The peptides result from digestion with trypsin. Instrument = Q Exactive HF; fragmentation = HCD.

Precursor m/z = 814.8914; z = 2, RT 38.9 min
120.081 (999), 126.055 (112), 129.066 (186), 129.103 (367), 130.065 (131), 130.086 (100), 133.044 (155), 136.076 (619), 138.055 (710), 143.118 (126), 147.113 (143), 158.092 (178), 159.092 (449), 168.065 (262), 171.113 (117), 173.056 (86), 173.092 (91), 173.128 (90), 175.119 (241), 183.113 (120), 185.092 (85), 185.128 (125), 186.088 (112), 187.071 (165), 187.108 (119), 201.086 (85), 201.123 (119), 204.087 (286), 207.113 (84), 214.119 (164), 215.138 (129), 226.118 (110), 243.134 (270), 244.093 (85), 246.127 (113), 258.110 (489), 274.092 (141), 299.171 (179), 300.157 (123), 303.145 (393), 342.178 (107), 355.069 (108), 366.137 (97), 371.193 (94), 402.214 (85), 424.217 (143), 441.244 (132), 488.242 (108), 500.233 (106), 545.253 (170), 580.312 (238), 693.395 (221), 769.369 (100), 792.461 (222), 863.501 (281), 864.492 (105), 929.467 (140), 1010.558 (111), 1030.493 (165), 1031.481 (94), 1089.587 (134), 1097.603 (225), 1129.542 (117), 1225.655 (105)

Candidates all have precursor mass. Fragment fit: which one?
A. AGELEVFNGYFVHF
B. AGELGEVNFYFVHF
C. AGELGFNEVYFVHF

Option: A; peptide: AGELEVFNGYFVHF.

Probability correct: 0.99
Peak annotations:
120.081: imm(F)
129.066: b2
136.076: imm(Y)
258.110: b3
300.157: internal GEL
303.145: y2
371.193: b4
402.214: y3
500.233: b5
769.369: y6
1030.493: y8
1129.542: y9